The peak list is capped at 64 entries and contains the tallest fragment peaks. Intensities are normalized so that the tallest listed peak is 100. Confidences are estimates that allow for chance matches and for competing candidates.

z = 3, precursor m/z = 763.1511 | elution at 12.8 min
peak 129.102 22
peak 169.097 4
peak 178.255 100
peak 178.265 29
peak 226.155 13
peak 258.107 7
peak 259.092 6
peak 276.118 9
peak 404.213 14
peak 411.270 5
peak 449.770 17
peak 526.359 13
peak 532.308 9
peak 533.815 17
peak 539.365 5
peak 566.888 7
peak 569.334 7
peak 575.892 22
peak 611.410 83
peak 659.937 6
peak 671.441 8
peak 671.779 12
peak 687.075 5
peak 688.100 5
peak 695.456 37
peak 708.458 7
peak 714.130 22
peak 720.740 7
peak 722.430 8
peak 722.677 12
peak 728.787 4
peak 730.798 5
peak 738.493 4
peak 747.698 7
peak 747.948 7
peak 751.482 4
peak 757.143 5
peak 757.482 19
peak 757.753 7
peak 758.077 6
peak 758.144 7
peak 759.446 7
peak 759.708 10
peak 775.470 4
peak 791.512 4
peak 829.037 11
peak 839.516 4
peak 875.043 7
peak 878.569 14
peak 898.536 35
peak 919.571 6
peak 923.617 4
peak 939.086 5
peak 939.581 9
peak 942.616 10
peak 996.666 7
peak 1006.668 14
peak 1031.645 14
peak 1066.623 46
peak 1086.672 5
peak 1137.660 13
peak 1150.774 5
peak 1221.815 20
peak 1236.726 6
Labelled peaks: 276.12 y2; 404.21 y3; 532.31 y4; 898.54 y8; 449.77 y8^2; 1066.62 y10; 533.82 y10^2; 1137.66 y11; 569.33 y11^2; 1236.73 y12; 775.47 y15^2; 839.52 y16^2; 875.04 y17^2; 939.09 y18^2; 1031.65 y20^2; 688.10 y20^3; 730.80 y21^3; 226.16 b2; 411.27 b4; 539.37 b5; 738.49 b7; 923.62 b9; 526.36 b10^2; 1150.77 b11; 575.89 b11^2; 1221.82 b12; 611.41 b12^2; 659.94 b13^2; 695.46 b14^2; 829.04 b17^2; 878.57 b18^2; 942.62 b19^2; 1006.67 b20^2; 258.11 y2-H2O; 259.09 y2-NH3; 566.89 b11-H2O^2; 757.14 prec-H2O^3; 169.10 internal AP; 939.58 y18^2 isotope
Candidate: PKGKKAKGKKVAPAPAVVKKQE
Est. probability: 0.99
Lower-ranked matches: none close
Modifications: none
Mass error: +2.2 ppm
Matched intensity: 61%
Bond coverage: 16 of 21
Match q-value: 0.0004
Protein: Large ribosomal subunit protein eL8 (RPL7A, P62424)
Location: 2-23
Organism: Homo sapiens
Neutral mass: 2286.431 Da
Residues the ladder does not order: G3-K4, G8-K9, P15-V17, Q21-E22

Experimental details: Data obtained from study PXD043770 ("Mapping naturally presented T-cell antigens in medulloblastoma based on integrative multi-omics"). The sample comes from Homo sapiens. The sample: material: brain tumor tissue; clinical group: medulloblastoma; extract: HLA class II immunoprecipitation (Tü39 and L243). The analysis was done without digesting the sample with a protease. Instrument: Orbitrap Fusion Lumos (fragmentation by HCD).